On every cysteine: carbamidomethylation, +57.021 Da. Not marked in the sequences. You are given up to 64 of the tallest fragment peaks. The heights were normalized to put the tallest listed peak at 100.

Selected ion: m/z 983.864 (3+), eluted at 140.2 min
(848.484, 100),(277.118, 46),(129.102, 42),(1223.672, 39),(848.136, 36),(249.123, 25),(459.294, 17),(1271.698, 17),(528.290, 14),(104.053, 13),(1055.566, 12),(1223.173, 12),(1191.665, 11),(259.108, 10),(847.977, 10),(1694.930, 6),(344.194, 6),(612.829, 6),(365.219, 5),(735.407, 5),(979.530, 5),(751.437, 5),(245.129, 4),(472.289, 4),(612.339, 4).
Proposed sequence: EFMPPGLQELIPFVKPAPIEQEPSKK (very likely, 90%)
Modifications: none; Chemical formula: C138H217N31O38S; Calculated mass: 2948.5722 Da; Share of listed intensity explained: 63%; Cleavages seen: 7 of 25; Protein: Serine--tRNA ligase, cytoplasmic (SARS1, P49591); Protein's organism: Homo sapiens; Precursor neutral mass: 2948.570 Da
Annotated peaks:
- 104.053: immonium M
- 129.102: y(1)-H2O
- 245.129: int. PF
- 249.123: a(2)
- 259.108: b(2)-H2O
- 277.118: b(2)
- 344.194: int. PFV
- 365.219: int. PPGL
- 459.294: y(4)
- 472.289: int. PFVK
- 528.290: y(9) 2+
- 612.339: y(11) 2+
- 847.977: y(15) 2+
- 1055.566: y(9)
- 1223.173: y(22) 2+
- 1223.672: y(11)
- 1271.698: y(23) 2+
- 1694.930: y(15)

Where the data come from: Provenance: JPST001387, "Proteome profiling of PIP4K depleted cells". The sample analysed here came from Homo sapiens. Experimental condition: strain: U2OS; material: cells. Enzyme used for proteolysis: trypsin. Instrument | Q Exactive.